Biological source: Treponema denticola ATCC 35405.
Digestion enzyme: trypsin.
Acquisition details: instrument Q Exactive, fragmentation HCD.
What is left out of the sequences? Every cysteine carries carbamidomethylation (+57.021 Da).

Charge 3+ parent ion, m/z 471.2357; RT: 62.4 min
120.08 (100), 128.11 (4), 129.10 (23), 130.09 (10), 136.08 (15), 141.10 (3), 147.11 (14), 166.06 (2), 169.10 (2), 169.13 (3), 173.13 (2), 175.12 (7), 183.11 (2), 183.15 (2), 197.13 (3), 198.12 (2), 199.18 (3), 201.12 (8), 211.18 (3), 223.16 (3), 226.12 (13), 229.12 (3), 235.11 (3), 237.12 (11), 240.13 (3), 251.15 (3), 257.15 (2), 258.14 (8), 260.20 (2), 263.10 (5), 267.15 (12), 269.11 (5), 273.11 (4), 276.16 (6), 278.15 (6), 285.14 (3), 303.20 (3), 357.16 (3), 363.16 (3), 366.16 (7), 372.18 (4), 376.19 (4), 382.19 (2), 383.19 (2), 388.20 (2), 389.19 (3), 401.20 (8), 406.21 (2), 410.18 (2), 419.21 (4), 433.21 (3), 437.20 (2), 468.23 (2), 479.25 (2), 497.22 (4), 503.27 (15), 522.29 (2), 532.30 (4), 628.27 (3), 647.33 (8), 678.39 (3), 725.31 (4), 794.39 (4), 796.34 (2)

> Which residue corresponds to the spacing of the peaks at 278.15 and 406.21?
The spacing of 128.06 matches glutamine (Q), whose residue mass is 128.06.

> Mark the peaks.
129.10 → y1-H2O
130.09 → y1-NH3
141.10 → a2
147.11 → y1
169.10 → b2
278.15 → y2
388.20 → y3-H2O
389.19 → y3-NH3
406.21 → y3
437.20 → b4
479.25 → y8-H2O^2+
503.27 → y4
796.34 → b7

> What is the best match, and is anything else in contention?
- APMHIMDIPQMK | high, 99%